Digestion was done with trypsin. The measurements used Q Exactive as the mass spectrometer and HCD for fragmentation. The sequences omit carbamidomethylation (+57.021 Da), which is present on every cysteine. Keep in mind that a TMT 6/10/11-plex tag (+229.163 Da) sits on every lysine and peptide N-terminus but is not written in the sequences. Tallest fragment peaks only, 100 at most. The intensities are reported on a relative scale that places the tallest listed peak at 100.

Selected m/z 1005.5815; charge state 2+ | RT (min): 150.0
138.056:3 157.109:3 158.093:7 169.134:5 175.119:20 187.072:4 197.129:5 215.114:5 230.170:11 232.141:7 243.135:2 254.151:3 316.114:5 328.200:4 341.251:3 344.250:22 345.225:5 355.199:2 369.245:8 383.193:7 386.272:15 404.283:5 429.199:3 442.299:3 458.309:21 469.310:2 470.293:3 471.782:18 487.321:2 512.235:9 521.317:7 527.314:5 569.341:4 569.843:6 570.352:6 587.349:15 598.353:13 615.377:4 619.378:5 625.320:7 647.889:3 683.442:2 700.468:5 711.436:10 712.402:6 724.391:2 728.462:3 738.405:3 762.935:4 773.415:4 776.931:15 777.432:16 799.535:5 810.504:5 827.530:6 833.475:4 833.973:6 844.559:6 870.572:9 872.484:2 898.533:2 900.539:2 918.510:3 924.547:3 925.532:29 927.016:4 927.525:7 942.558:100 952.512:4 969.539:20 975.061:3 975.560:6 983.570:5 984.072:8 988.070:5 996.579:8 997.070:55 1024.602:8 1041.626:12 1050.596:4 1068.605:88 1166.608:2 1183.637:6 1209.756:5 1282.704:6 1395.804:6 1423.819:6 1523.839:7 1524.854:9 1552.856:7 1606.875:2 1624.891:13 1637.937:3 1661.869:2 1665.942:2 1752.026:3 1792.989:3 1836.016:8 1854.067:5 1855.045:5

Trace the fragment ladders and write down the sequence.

Precursor m/z 1005.5815, charge 2+, neutral mass 2009.148 Da.

Reading from the C-terminal end, the y series starts at water plus a proton (19.018):
y1 175.119: +156.101 = R
y2 232.141: +57.022 = G
y3 345.225: +113.084 = L/I
y4 458.309: +113.084 = L/I
y5 587.349: +129.040 = E
y ion 773.415: +186.066 = possibly W, or A + D, or E + G
y ion 872.484: +99.069 = V
y ion 969.539: +97.055 = P
y ion 1068.605: +99.066 = V
y ion 1183.637: +115.032 = D
y ion 1282.704: +99.067 = V
y ion 1523.839: +241.135 = possibly L/I + Q
y ion 1624.891: +101.052 = T
MH+ minus the last y ion: 385.26 = R with the terminal +229.16

The b ladder begins at 1.007 (a proton) and is read from the N-terminus:
b1 386.272: +385.265 = R with the terminal +229.16
b2 487.321: +101.049 = T
b ion 615.377: +128.056 = possibly Q, or A + G
b ion 728.462: +113.085 = L/I
b ion 827.530: +99.068 = V
b ion 942.558: +115.028 = D
b ion 1041.626: +99.068 = V
b ion 1423.819: +382.193 = a gap that this step does not resolve
b ion 1552.856: +129.037 = E
b ion 1665.942: +113.086 = L/I
MH+ - H2O - last b ion: 326.20 = a gap that this step does not resolve

These steps get as far as RT{128.056}LVDVPV{186.066}ELLGR, leaving the gaps open. L is written for L/I.

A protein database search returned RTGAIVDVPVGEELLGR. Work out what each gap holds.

128.056 = GA (calculated 128.059)
186.066 = GE (calculated 186.064)
The peptide's calculated mass is 2009.147 Da.

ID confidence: almost certain, 99%
Labelled peaks: y1 at 175.119; y2 at 232.141; y3 at 345.225; y4 at 458.309; y5 at 587.349; y7 at 773.415; y8 at 872.484; y9 at 969.539; y10 at 1068.605; y11 at 1183.637; y12 at 1282.704; y15 at 1523.839; y16 at 1624.891; b1 at 386.272; b2 at 487.321; b4 at 615.377; b5 at 728.462; b6 at 827.530; b7 at 942.558; b8 at 1041.626; b8++ at 521.317; b9++ at 569.843; b10++ at 619.378; b11++ at 647.889; b12 at 1423.819; b13 at 1552.856; b13++ at 776.931; b14 at 1665.942; b14++ at 833.475; y1-H2O at 157.109; y1-NH3 at 158.093; y2-NH3 at 215.114; y3-NH3 at 328.200; y5-H2O at 569.341; y9-NH3 at 952.512; y10-H2O at 1050.596; y11-NH3 at 1166.608; y16-H2O at 1606.875; b2-H2O at 469.310; b2-NH3 at 470.293; b3-NH3 at 527.314; b4-NH3 at 598.353; b5-NH3 at 711.436; b6-NH3 at 810.504; b7-H2O at 924.547; b7-NH3 at 925.532; b8-NH3 at 1024.602; a5 at 700.468; a6 at 799.535; a13 at 1524.854; a14 at 1637.937; precursor-H2O++ at 996.579; precursor-NH3++ at 997.070; internal VP-CO at 169.134; internal GE at 187.072; internal VP at 197.129; internal EL at 243.135; internal PVG at 254.151; internal GEE at 316.114; internal PVGE at 383.193; internal GEEL at 429.199; internal PVGEE at 512.235; internal PVGEEL at 625.320; intact tag at 230.170; b13++ isotope at 777.432; b14++ isotope at 833.973